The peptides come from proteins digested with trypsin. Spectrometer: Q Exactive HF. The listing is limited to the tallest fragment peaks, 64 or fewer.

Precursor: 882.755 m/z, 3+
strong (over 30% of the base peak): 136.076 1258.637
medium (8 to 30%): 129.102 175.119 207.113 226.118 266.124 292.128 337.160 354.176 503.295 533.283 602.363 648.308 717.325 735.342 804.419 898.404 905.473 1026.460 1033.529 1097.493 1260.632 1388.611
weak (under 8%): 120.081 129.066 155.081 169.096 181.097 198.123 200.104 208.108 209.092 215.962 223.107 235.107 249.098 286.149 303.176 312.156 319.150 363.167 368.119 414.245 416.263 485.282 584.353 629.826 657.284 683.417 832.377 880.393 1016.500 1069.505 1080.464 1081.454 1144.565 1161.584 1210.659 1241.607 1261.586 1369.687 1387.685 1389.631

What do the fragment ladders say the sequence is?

The precursor sits at m/z 882.755 with charge 3+, so the neutral mass is 2645.243 Da.

Here is the y series, read from the C-terminus and starting from water plus a proton (19.018):
y1 175.119: +156.101 = R
y2 303.176: +128.057 = Q
y3 416.263: +113.087 = L/I
y4 503.295: +87.032 = S
y5 602.363: +99.068 = V
y7 804.419: +202.056 = a mass that would fit D + S
y8 905.473: +101.054 = T
y9 1033.529: +128.056 = Q
y10 1161.584: +128.055 = Q
y11 1258.637: +97.053 = P
Step from the final y ion to the whole peptide (MH+): 1387.61 = a gap (residues unknown)

b ladder (N-terminus first), start = proton (1.007):
b2 266.124: +265.117 = a mass that would fit H + Q
b3 337.160: +71.036 = A
b5 533.283: +196.123 = a mass that would fit P + V
b6 648.308: +115.025 = D
b7 735.342: +87.034 = S
b8 898.404: +163.062 = Y
b9 1026.460: +128.056 = Q
b10 1097.493: +71.033 = A
b12 1388.611: +291.118 = a mass that would fit Q + Y

Reading, N- to C-terminus: (265.117 Da)A(196.123 Da)DSYQA(291.118 Da)PQQT(202.056 Da)VSLQR (unresolved stretches are given as masses). L is written for L/I.

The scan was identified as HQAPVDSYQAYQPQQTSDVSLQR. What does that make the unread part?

265.117 Da is HQ, whose residues add up to 265.117.
196.123 Da is PV, whose residues add up to 196.121.
291.118 Da is YQ, whose residues add up to 291.122.
202.056 Da is SD, whose residues add up to 202.059.
Its calculated mass is 2645.247 Da, and the precursor gives 2645.243.

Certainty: 0.99
Identified fragments: 175.12 (y1) | 303.18 (y2) | 416.26 (y3) | 503.30 (y4) | 602.36 (y5) | 804.42 (y7) | 905.47 (y8) | 1033.53 (y9) | 1161.58 (y10) | 1258.64 (y11) | 629.83 (y11²⁺) | 266.12 (b2) | 337.16 (b3) | 533.28 (b5) | 648.31 (b6) | 735.34 (b7) | 898.40 (b8) | 1026.46 (b9) | 1097.49 (b10) | 1388.61 (b12) | 286.15 (y2-NH3) | 485.28 (y4-H2O) | 584.35 (y5-H2O) | 1016.50 (y9-NH3) | 1144.57 (y10-NH3) | 1241.61 (y11-NH3) | 1369.69 (y12-NH3) | 249.10 (b2-NH3) | 319.15 (b3-H2O) | 717.33 (b7-H2O) | 880.39 (b8-H2O) | 1080.46 (b10-NH3) | 1069.51 (a10) | 169.10 (int. AP) | 198.12 (int. QP-CO) | 200.10 (int. QA) | 207.11 (int. AY-CO) | 226.12 (int. QP) | 235.11 (int. AY) | 292.13 (int. YQ) | 312.16 (int. PVD) | 354.18 (int. QPQ) | 363.17 (int. YQA) | 657.28 (int. PQQTSD) | 136.08 (imm Y)